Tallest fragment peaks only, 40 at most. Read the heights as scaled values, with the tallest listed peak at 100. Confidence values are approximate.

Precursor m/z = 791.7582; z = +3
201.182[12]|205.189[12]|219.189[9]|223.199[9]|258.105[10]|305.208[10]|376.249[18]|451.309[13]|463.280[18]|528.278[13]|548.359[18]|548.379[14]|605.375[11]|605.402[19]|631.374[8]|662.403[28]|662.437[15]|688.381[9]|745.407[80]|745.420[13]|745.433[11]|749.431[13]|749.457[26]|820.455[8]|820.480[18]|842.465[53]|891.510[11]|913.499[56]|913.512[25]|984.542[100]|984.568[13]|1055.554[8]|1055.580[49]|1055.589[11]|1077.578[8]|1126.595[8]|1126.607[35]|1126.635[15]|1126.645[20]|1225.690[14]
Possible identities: {"(itraq8)-ASPAGGPAAAAVADAAASGGPK(itraq8)": "99%"}
Modified residues: an iTRAQ 8-plex tag on the N-terminus and an iTRAQ 8-plex tag on K22
Calculated mass: 2372.2909 Da
Error: -16.1 ppm
Cleavages seen: 18 of 21
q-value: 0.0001
Residues whose order the peaks leave open: P3-A4, D14-A15, P21-K22
Fragment matches:
984.542  b9
913.499  b8
842.465  b7
1055.580  b10
1126.607  b11
662.403  y4
749.457  y5
605.402  y3
376.249  b1
463.280  b2
820.480  y6
1225.690  b12
548.379  y2
745.420  b6
891.510  y7
688.381  b5
631.374  b4
1077.578  y9

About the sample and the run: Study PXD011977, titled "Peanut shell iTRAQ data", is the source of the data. Sample organism: Arachis hypogaea. The sample: run type: fraction series; material: shell; extract: high-pH reversed-phase peptide fraction; itraq channels: mixed treatment conditions. Digestion: trypsin. The experiment used TripleTOF 5600 as its mass spectrometer.